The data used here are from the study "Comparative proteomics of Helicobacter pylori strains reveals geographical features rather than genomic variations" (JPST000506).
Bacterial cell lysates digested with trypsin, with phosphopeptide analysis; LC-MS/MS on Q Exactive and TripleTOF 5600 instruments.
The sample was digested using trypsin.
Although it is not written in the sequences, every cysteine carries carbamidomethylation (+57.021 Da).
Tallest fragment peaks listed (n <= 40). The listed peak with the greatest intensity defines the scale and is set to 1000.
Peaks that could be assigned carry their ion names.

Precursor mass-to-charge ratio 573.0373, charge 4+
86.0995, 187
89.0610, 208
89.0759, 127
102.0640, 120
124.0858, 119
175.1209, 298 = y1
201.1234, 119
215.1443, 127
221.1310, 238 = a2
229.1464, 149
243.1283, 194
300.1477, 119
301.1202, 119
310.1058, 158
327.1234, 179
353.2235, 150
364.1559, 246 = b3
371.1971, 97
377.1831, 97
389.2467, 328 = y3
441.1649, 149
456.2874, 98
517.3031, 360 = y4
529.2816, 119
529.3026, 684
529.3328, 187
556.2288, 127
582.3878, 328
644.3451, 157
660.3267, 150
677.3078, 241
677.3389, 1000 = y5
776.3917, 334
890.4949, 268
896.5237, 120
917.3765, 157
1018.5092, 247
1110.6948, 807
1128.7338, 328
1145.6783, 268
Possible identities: {"TFDLNPNDIAGLELVCQTLR": "probable"}
Modified residues: only the fixed ones
Molecular formula: C99H161N27O33S
Monoisotopic mass: 2288.1471 Da
Cleavages seen: 5 of 19
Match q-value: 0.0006
From protein: 1-deoxy-D-xylulose-5-phosphate synthase (dxs, O25121)
Organism: Helicobacter pylori
Precursor neutral mass: 2288.120 Da
Order taken from the database: T1-D3, L4-V15, T18-L19